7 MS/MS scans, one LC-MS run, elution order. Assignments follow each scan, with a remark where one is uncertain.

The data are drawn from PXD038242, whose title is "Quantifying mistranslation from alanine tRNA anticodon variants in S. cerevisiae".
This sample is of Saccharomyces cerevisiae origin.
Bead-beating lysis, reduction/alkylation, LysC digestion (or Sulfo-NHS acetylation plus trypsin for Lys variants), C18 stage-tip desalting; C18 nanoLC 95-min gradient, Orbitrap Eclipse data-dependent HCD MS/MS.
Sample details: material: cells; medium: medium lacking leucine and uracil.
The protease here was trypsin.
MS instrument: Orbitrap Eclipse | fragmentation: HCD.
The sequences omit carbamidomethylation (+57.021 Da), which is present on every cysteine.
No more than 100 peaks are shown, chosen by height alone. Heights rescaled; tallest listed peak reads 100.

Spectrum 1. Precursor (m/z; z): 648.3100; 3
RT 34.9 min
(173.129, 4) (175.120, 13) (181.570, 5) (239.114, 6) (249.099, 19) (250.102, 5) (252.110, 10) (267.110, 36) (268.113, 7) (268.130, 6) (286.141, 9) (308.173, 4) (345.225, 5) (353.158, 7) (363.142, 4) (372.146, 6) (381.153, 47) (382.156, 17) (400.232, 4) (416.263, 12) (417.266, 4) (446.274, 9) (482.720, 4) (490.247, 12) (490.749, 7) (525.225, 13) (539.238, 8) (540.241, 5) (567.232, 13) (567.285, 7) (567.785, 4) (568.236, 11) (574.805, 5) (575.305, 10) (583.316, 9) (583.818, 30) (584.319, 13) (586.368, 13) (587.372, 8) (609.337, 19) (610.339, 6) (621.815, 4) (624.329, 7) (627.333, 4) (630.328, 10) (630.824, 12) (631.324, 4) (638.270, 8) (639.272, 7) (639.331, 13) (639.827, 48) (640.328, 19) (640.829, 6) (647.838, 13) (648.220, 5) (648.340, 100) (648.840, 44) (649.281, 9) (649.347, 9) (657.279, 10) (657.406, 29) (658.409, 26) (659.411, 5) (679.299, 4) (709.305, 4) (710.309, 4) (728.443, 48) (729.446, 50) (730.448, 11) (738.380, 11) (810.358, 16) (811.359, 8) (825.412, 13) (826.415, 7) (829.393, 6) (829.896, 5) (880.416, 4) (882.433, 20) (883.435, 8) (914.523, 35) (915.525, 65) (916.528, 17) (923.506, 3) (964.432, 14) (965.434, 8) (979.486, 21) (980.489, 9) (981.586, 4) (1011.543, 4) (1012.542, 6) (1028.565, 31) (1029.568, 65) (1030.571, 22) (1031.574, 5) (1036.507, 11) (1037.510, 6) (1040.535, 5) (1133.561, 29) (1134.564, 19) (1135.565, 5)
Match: DK[Acetyl]GCHK[Acetyl]PGPGSEYSLAR
Reliability: probable
Formula: C82H127N25O28S | Backbone bonds with an ion: 10 of 16 | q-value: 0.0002 | Protein match: Serine/threonine-protein kinase PTK2/STK2 (PTK2, P47116) | Protein's organism: Saccharomyces cerevisiae | Order taken from the database: D1-K2, G3-K6, S14-A16
Fragment ions: y11 at 1133.561; y9 at 979.486; y8 at 882.433; y11 M+1 at 1134.564; y5 at 609.337; b6 at 810.358; b8 at 964.432; int(K[Acetyl]GCH) at 525.225; y7 at 825.412; y1 at 175.120; y9^2 at 490.247; y6 at 738.380; y10 at 1036.507; y9 M+1 at 980.489; b2 at 286.141; y4 at 446.274; b8 M+1 at 965.434; y8 M+1 at 883.435; b6 M+1 at 811.359; y7 M+1 at 826.415; y11^2 at 567.285; y9^2 M+1 at 490.749; y10 M+1 at 1037.510; y15^2 at 829.393; b2-18 at 268.130; y5 M+1 at 610.339; y11 M+2 at 1135.565; y15^2 M+1 at 829.896; y11^2 M+1 at 567.785; b8^2 at 482.720

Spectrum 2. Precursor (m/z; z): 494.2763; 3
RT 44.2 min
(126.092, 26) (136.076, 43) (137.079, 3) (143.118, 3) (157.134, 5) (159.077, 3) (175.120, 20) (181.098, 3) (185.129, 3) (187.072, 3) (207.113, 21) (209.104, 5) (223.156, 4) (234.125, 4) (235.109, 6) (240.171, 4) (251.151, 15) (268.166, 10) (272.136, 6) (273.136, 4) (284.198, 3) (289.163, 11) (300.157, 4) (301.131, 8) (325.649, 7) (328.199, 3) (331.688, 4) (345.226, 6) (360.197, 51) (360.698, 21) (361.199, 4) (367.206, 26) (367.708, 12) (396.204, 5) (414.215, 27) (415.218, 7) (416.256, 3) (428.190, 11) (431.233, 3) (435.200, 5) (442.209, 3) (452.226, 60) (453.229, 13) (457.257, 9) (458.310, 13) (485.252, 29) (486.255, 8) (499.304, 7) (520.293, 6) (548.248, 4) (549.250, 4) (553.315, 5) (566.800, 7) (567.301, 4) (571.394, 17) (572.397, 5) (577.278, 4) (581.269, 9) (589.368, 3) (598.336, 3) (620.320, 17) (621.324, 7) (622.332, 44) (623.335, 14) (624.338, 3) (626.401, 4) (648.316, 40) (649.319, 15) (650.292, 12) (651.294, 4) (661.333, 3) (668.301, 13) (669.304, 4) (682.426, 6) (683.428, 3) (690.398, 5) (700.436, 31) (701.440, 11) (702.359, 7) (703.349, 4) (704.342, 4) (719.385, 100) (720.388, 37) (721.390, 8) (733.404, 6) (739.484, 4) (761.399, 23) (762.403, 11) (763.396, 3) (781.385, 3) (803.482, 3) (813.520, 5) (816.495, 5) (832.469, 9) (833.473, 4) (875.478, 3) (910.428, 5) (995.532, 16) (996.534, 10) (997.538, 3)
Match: HASDK[Acetyl]SIEILK[Acetyl]R
Reliability: probable
Formula: C64H109N19O21 | Backbone bonds with an ion: 8 of 11 | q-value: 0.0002 | Protein match: Protein MON2 (MON2, P48563) | Protein's organism: Saccharomyces cerevisiae | Order taken from the database: H1-A2, S3-K5
Fragment ions: y5 at 700.436; imm(K(ac)-17) at 126.092; y1 at 175.120; y4 at 571.394; y3 at 458.310; b6 at 668.301; b6-18 at 650.292; y5 M+1 at 701.440; b5 at 581.269; b6-18^2 at 325.649; y5-18 at 682.426; y2 at 345.226; y4 M+1 at 572.397; y6 at 813.520; b2 at 209.104; b8 at 910.428; b6 M+1 at 669.304; b6-18 M+1 at 651.294; y2-17 at 328.199; imm(K(ac)) at 143.118; y5-18 M+1 at 683.428; b7 at 781.385

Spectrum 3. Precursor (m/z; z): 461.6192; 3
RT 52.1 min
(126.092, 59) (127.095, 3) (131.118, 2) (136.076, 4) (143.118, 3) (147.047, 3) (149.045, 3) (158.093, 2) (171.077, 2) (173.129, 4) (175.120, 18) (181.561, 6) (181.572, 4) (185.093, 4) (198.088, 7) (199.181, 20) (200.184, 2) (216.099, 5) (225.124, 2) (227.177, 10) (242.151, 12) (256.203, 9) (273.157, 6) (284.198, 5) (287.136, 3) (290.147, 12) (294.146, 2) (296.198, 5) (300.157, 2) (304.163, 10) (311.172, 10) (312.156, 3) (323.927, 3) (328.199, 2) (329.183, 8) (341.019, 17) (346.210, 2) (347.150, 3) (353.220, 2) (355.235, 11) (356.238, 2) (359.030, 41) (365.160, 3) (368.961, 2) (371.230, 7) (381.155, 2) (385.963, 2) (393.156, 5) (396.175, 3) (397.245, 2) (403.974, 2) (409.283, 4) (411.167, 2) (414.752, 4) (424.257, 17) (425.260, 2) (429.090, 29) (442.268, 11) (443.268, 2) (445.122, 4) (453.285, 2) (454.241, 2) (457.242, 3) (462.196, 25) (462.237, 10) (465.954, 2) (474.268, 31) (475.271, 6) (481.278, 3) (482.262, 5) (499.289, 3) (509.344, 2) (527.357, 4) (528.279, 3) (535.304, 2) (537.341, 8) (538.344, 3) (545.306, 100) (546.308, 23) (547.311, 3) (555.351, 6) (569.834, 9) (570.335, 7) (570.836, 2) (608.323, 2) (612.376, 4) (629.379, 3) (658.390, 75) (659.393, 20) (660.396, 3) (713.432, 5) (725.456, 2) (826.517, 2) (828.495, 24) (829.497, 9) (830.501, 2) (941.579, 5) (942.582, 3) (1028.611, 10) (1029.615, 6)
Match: ILQSIK[Acetyl]IAK[Acetyl]ER
Reliability: probable
Formula: C62H111N17O18 | Backbone bonds with an ion: 9 of 10 | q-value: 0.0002 | Protein match: Glutamine-dependent NAD(+) synthetase (QNS1, P38795) | Protein's organism: Saccharomyces cerevisiae | Order taken from the database: none
Fragment ions: y4 at 545.306; y5 at 658.390; imm(K(ac)-17) at 126.092; y3 at 474.268; y6 at 828.495; y4 M+1 at 546.308; a2 at 199.181; y5 M+1 at 659.393; y1 at 175.120; b4-18 at 424.257; int(LQ) at 242.151; b3 at 355.235; b4 at 442.268; b2 at 227.177; int(LQS-18) at 311.172; y8 at 1028.611; y2 at 304.163; y6 M+1 at 829.497; y9-18^2 at 569.834; int(IK[Acetyl]-28) at 256.203; int(LQS) at 329.183; b5-18 at 537.341; int(QS-18) at 198.088; int(SIK[Acetyl]) at 371.230; y9-18^2 M+1 at 570.335; y8 M+1 at 1029.615; y3 M+1 at 475.271; b5 at 555.351; y4^2 at 273.157; int(IK[Acetyl]) at 284.198; int(QS) at 216.099; y7 at 941.579; a5 at 527.357; y6^2 at 414.752; y3-17 at 457.242; imm(K(ac)-17) M+1 at 127.095; y4 M+2 at 547.311; b5-18 M+1 at 538.344; imm(K(ac)) at 143.118; int(QSIK[Acetyl]) at 499.289; y4-17 at 528.279; y5 M+2 at 660.396; y7 M+1 at 942.582; y2-17 at 287.136; int(SIK[Acetyl]-18) at 353.220; a2 M+1 at 200.184; b6 at 725.456; b4 M+1 at 443.268; b4-18 M+1 at 425.260; y1-17 at 158.093; y9-18^2 M+2 at 570.836; y6 M+2 at 830.501; b3 M+1 at 356.238; int(K[Acetyl]E) at 300.157

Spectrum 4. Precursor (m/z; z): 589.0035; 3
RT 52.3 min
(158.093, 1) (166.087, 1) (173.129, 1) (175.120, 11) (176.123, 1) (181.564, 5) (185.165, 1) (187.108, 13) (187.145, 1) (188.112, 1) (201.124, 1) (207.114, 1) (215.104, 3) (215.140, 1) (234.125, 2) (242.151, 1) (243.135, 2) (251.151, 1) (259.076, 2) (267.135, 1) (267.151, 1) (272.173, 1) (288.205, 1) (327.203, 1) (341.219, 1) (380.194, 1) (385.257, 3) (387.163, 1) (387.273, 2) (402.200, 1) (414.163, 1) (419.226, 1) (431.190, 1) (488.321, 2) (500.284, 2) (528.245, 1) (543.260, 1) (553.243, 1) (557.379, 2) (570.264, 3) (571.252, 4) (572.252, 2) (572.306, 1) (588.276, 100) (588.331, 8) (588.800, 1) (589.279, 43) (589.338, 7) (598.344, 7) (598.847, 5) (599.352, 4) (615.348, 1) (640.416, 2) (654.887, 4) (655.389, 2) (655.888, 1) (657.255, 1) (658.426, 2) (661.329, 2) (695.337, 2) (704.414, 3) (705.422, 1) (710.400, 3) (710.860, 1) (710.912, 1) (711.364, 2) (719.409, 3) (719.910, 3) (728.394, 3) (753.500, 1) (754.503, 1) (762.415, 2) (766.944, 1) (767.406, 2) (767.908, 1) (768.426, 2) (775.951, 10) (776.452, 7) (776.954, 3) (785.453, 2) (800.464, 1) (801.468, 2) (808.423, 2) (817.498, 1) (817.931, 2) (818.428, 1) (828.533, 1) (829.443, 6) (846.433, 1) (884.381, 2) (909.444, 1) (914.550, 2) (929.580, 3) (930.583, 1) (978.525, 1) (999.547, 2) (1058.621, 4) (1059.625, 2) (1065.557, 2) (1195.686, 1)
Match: DVIEIHETK[Acetyl]K[Acetyl]TIVR
Reliability: probable
Formula: C78H133N21O25 | Backbone bonds with an ion: 11 of 13 | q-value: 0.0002 | Protein match: Long-chain-fatty-acid--CoA ligase 3 (FAA3, P39002) | Protein's organism: Saccharomyces cerevisiae | Order taken from the database: D1-V2, I12-V13
Fragment ions: a2 at 187.108; y1 at 175.120; y12^2 at 775.951; y9^2 at 598.344; y12^2 M+1 at 776.452; y9^2 M+1 at 598.847; y8 at 1058.621; y9^2 M+2 at 599.352; y10^2 at 654.887; y7 at 929.580; y11^2 M+1 at 719.910; y11^2 at 719.409; y12^2 M+2 at 776.954; y11-18^2 at 710.400; b2 at 215.104; y5-18 at 640.416; y8 M+1 at 1059.625; y10^2 M+1 at 655.389; y4 at 488.321; y5 at 658.426; y3 at 387.273; y9 at 1195.686; y7 M+1 at 930.583; int(EIH) at 380.194; a2 M+1 at 188.112; y12-18^2 at 766.944; y1 M+1 at 176.123; y10^2 M+2 at 655.888; y6 at 828.533; y1-17 at 158.093

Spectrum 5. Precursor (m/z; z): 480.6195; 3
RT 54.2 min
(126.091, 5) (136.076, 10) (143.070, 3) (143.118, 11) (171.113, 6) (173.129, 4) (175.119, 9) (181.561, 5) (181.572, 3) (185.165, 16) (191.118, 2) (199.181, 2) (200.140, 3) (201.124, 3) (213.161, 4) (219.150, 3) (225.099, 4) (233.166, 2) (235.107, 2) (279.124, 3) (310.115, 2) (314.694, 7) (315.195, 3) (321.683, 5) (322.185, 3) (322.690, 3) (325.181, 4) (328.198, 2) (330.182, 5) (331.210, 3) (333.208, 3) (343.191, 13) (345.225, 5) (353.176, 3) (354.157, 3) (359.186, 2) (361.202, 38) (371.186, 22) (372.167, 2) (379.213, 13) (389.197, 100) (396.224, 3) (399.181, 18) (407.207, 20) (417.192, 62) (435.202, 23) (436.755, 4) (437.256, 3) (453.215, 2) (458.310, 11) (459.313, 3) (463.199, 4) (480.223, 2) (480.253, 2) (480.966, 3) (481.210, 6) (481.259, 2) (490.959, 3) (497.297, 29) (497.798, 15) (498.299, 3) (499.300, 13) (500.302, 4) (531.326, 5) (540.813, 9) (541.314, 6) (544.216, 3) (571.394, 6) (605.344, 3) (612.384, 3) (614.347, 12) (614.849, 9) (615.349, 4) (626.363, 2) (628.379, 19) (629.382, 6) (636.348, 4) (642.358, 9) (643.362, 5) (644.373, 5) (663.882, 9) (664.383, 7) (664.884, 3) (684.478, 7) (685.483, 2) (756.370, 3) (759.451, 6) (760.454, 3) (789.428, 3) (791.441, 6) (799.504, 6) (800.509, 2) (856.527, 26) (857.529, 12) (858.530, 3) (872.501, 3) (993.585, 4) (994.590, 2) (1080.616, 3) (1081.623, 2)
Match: IVFSHGDLIIK[Acetyl]R
Reliability: secure
Formula: C67H110N18O17 | Backbone bonds with an ion: 11 of 11 | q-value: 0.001 | Protein match: V-type proton ATPase subunit a, vacuolar isoform (VPH1, P32563) | Protein's organism: Saccharomyces cerevisiae | Order taken from the database: none
Fragment ions: y8^2 at 497.297; y7 at 856.527; a2 at 185.165; y8^2 M+1 at 497.798; y7 M+1 at 857.529; y10^2 at 614.347; y3 at 458.310; imm(K(ac)) at 143.118; y1 at 175.119; y11^2 at 663.882; y9^2 at 540.813; y10^2 M+1 at 614.849; y5 at 684.478; y11^2 M+1 at 664.383; y6 at 799.504; y4 at 571.394; y9^2 M+1 at 541.314; imm(K(ac)-17) at 126.091; y2 at 345.225; b2 at 213.161; y10^2 M+2 at 615.349; y8 at 993.585; y8^2 M+2 at 498.299; y3 M+1 at 459.313; y11^2 M+2 at 664.884; int(FSH-18) at 354.157; y9 at 1080.616; b7 at 756.370; y10-18^2 at 605.344; y7 M+2 at 858.530; int(FSH) at 372.167; int(HGD) at 310.115; y8 M+1 at 994.590; y6 M+1 at 800.509; y2-17 at 328.198; y5 M+1 at 685.483; y9 M+1 at 1081.623

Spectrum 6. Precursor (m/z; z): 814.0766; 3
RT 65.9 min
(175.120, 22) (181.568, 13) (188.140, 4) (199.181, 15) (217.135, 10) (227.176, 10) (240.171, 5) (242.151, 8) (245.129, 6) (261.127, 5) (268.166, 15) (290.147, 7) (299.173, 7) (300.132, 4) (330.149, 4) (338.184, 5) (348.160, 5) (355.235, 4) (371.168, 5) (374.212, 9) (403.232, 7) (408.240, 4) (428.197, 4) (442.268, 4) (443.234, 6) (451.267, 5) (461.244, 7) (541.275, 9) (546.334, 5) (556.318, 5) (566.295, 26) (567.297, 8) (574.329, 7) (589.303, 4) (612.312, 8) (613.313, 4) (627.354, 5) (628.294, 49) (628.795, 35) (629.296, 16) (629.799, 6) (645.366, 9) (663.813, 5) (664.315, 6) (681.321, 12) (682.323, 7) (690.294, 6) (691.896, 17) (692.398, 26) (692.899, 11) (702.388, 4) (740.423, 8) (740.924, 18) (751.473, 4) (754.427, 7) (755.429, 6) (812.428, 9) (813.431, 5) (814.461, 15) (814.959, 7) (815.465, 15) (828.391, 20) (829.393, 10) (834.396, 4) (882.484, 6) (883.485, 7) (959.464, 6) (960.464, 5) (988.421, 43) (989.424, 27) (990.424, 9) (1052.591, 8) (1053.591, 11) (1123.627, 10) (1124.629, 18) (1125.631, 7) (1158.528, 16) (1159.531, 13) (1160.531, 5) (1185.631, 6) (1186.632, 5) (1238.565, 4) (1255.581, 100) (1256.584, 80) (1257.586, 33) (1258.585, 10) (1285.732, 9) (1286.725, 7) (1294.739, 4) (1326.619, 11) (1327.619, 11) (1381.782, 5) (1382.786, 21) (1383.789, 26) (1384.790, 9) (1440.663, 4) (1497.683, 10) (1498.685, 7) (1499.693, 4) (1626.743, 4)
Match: ILM[Oxidation]SLAK[Acetyl]QGNAPK[Acetyl]CFDYIDR
Reliability: probable
Formula: C107H170N28O33S2 | Backbone bonds with an ion: 18 of 19 | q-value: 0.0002 | Protein match: High-affinity glutamine permease (GNP1, P48813) | Protein's organism: Saccharomyces cerevisiae | Order taken from the database: none
Fragment ions: y9 at 1255.581; y9 M+1 at 1256.584; y9^2 at 628.294; y7 at 988.421; y9^2 M+1 at 628.795; y9 M+2 at 1257.586; y7 M+1 at 989.424; y4 at 566.295; y1 at 175.120; y6 at 828.391; y9^2 M+2 at 629.296; y8 at 1158.528; int(PK[Acetyl]) at 268.166; a2 at 199.181; y8 M+1 at 1159.531; y5 at 681.321; y10 M+1 at 1327.619; y10 at 1326.619; b2 at 227.176; y9 M+3 at 1258.585; y12 at 1497.683; y6 M+1 at 829.393; b6 at 645.366; y7 M+2 at 990.424; b3 at 374.212; y4 M+1 at 567.297; int(AK[Acetyl]) at 242.151; int(K[Acetyl]Q) at 299.173; y12 M+1 at 1498.685; y2 at 290.147; b5 at 574.329; b4 at 461.244; y3 at 403.232; y5 M+1 at 682.323; int(PK[Acetyl]CFD) at 690.294; b4-18 at 443.234; b11 at 1185.631; y9^2 M+3 at 629.799; y10^2 M+1 at 664.315; b5-18 at 556.318; int(PK[Acetyl]-28) at 240.171; int(LM[Oxidation]S) at 348.160; a5 at 546.334; y10^2 at 663.813; int(LM[Oxidation]) at 261.127; b11 M+1 at 1186.632; y8 M+2 at 1160.531; b6-18 at 627.354; int(QGNA) at 371.168; int(LAK[Acetyl]) at 355.235; int(SLAK[Acetyl]) at 442.268; int(QGN) at 300.132; y11 at 1440.663; int(LM[Oxidation]S-18) at 330.149; y12 M+2 at 1499.693; b7-64 at 751.473; y9-17 at 1238.565; b7^2 at 408.240; int(PK[Acetyl]C) at 428.197

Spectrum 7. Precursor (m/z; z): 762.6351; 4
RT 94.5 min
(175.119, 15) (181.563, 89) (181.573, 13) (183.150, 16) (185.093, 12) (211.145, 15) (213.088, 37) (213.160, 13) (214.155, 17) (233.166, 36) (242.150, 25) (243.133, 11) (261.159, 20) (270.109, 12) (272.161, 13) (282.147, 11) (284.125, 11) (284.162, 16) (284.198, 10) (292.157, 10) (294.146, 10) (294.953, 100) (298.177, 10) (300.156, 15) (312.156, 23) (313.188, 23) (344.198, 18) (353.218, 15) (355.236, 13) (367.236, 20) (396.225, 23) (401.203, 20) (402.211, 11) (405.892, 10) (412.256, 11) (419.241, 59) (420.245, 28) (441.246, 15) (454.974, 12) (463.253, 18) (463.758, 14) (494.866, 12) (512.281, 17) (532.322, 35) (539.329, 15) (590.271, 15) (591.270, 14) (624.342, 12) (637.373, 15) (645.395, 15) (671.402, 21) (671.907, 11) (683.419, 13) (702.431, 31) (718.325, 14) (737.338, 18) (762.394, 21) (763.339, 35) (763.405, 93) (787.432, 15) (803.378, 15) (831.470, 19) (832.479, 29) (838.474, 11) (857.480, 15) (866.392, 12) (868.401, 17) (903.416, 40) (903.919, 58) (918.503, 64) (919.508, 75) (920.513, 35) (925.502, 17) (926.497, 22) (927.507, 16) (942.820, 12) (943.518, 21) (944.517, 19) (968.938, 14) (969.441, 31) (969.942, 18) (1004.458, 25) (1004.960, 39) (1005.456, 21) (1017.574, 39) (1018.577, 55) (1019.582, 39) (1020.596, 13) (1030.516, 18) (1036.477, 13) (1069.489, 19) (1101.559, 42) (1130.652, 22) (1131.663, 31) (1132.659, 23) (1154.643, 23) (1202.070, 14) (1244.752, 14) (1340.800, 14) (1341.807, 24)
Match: FILTK[Acetyl]PGLQAMAEK[Acetyl]FDHK[Acetyl]EFGTCPR
Reliability: uncertain
Fragment ions: y14^2 M+1 at 903.919; y14^2 at 903.416; y16^2 M+1 at 1004.960; a2 at 233.166; y15^2 M+1 at 969.441; y16^2 at 1004.458; y16^2 M+2 at 1005.456; b2 at 261.159; y6 at 737.338; y15^2 M+2 at 969.942; b5 at 645.395; y1 at 175.119; y12^2 at 803.378; y5 at 590.271; y20^2 at 1202.070; y11^2 at 718.325; y15^2 at 968.938; y8 at 1036.477; y7 at 866.392